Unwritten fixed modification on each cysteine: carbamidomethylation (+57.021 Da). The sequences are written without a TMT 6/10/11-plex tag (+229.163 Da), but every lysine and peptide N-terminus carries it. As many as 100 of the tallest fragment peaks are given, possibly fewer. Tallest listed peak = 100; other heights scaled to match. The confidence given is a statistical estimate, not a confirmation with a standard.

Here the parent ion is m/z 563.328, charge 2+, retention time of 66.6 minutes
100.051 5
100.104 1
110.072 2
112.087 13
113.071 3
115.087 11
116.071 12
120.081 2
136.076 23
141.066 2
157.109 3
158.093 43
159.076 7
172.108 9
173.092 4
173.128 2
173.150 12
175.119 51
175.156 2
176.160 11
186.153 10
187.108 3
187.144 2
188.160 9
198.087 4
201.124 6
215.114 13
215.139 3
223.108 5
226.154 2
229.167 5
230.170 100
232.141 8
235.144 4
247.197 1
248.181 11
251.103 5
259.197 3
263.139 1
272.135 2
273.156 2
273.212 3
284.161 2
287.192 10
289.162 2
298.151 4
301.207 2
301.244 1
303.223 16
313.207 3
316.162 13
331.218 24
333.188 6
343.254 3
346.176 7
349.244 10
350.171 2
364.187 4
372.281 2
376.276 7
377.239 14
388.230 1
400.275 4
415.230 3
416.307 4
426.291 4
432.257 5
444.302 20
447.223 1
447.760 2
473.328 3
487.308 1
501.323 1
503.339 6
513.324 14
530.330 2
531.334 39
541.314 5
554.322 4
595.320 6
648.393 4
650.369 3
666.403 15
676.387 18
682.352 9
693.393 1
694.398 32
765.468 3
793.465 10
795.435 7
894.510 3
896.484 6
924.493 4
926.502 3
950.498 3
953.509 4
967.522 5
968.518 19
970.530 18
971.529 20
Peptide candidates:
#1 TLSYVTGR, 0.99
Modifications: only the fixed ones
Bond coverage: 7 of 7
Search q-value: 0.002
Residues whose order the peaks leave open: none
Matched peaks:
- 112.087: imm. R-17
- 136.076: imm. Y
- 141.066: int TG-18
- 157.109: y(1)-18
- 158.093: y(1)-17
- 159.076: int TG
- 173.128: int LS-28
- 175.119: y(1)
- 201.124: int LS
- 215.114: y(2)-17
- 223.108: int SY-28
- 230.170: intact tag
- 232.141: y(2)
- 235.144: int YV-28
- 251.103: int SY
- 263.139: int YV
- 289.162: y(5)-18^2+
- 303.223: a(1)
- 316.162: y(3)-17
- 331.218: b(1)
- 333.188: y(3)
- 346.176: int LSY-18
- 350.171: int SYV
- 364.187: int LSY
- 415.230: y(4)-17
- 416.307: a(2)
- 426.291: b(2)-18
- 432.257: y(4)
- 444.302: b(2)
- 503.339: a(3)
- 513.324: b(3)-18
- 531.334: b(3)
- 554.322: precursor-18^2+
- 595.320: y(5)
- 666.403: a(4)
- 676.387: b(4)-18
- 682.352: y(6)
- 694.398: b(4)
- 765.468: a(5)
- 793.465: b(5)
- 795.435: y(7)
- 894.510: b(6)

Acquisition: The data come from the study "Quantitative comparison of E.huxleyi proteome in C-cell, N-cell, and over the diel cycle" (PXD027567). This one is from Emiliania huxleyi. Digestion of the proteins employed trypsin. MS2 spectra: HCD, acquired on Q Exactive HF.